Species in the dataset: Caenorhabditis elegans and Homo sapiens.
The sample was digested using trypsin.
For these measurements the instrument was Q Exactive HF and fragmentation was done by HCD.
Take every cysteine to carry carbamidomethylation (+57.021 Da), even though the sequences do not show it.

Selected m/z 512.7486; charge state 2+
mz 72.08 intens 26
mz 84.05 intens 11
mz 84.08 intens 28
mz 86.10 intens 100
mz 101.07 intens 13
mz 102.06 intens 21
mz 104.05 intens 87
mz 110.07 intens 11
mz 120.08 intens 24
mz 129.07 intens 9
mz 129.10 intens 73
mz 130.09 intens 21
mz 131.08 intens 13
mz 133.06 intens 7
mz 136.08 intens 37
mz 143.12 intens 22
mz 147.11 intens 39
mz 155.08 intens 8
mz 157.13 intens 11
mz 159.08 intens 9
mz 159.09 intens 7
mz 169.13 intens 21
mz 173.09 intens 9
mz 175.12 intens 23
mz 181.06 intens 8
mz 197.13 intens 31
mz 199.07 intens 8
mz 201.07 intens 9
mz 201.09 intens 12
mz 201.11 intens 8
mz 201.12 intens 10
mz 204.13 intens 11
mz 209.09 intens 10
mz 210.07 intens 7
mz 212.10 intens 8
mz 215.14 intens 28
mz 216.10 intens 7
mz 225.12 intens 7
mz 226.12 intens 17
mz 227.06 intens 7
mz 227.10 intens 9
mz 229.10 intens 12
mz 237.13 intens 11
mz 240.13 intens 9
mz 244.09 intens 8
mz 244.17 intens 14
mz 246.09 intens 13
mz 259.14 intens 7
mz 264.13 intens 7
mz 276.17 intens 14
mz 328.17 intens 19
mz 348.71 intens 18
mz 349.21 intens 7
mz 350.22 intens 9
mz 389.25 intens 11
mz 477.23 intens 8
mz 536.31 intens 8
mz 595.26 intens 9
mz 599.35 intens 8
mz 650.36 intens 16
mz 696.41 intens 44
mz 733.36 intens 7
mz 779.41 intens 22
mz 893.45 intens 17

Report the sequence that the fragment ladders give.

The precursor at m/z 512.7486, charge 2+, has a neutral mass of 1023.483 Da.

Stepping through the y ions from the C-terminus, beginning from water plus a proton (19.018):
y1 175.12: +156.10 = R
y2 276.17: +101.05 = T
y3 389.25: +113.08 = L/I
y4 536.31: +147.06 = F
y5 650.36: +114.05 = N
y6 779.41: +129.05 = E
y7 893.45: +114.04 = N
Gap between the last y ion and the whole peptide (MH+): 131.04 = M

The matched peptide is MNENFITR, calculated mass 1023.481 Da. The steps do not tell L from I, so the letters chosen there are not shown by the ladders.

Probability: 99%
Annotation: Imm-E-H2O = 84.05; Imm-L/I = 86.10; Imm-E = 102.06; Imm-M = 104.05; Imm-F = 120.08; y1 = 175.12; b2 = 246.09; y2-NH3 = 259.14; y2 = 276.17; y3 = 389.25; y4 = 536.31; y5 = 650.36; y6 = 779.41; y7 = 893.45